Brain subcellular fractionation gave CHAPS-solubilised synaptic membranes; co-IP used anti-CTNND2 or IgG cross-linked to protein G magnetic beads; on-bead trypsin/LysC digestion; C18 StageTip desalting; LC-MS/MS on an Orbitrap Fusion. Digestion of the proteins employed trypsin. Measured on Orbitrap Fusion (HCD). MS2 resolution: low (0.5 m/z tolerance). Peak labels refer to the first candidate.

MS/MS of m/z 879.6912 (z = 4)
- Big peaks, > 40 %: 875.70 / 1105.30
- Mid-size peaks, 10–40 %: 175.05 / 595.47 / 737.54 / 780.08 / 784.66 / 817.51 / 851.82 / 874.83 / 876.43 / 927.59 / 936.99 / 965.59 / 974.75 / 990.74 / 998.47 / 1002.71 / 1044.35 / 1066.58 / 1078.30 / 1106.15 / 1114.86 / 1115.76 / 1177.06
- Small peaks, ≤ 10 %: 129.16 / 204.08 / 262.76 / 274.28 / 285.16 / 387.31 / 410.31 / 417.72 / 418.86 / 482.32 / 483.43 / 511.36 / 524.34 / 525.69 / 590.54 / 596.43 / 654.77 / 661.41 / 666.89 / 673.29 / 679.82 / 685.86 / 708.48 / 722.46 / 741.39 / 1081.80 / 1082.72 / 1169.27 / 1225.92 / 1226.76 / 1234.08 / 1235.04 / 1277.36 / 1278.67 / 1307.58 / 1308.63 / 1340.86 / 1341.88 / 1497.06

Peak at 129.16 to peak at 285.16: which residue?
A residue mass of 156.10, that of arginine (R), matches the observed gap of 156.00.

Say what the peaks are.
y1 +R	175.05
y2 +V	274.28
y3 +L	387.31
y4 +H	524.34
y4++	262.76
y5 +A	595.47
y6 +L	708.48
y7++ +Q	418.86
y8 +E	965.59
y9 +T	1066.58
y21++	1105.30
y22++ +Q	1169.27
y22+++	780.08
y24++ +SE	1277.36
y26+++ +PE	927.59
y28+++ +PE	1002.71
y30+++ +PE	1078.30
b2 +AG	129.16
b3 +R	285.16
b5 +PE	511.36
b8++ +PEP	417.72
b9++ +E	482.32
b10++ +S	525.69
b12 +EQ	1307.58
b19++	990.74
b21+++ +GQ	722.46
b23+++ +GE	784.66
b24++ +V	1225.92
b26++ +TE	1340.86
b27+++ +Q	936.99
b28+++ +L	974.75
b29++ +A	1497.06
b29+++	998.47
b31+++ +HL	1081.80
b32+++ +V	1114.86
b7 or y21+++	737.54
b8-NH3 or b24+++	817.51
y5 13C	596.43

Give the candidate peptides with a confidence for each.
AGRPEPEPESEQPAGRGPHGQGEVTEQLAHLVR (99%)

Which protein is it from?
ubiquitinyl hydrolase 1 (Usp31, E9Q6Y8), residues 158 to 190.

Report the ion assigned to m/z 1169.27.
The ion observed at m/z 1169.27 is y22++. It represents the last 22 residues (QPAGRGPHGQGEVTEQLAHLVR), charge 2+.

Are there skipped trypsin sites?
1, after R16.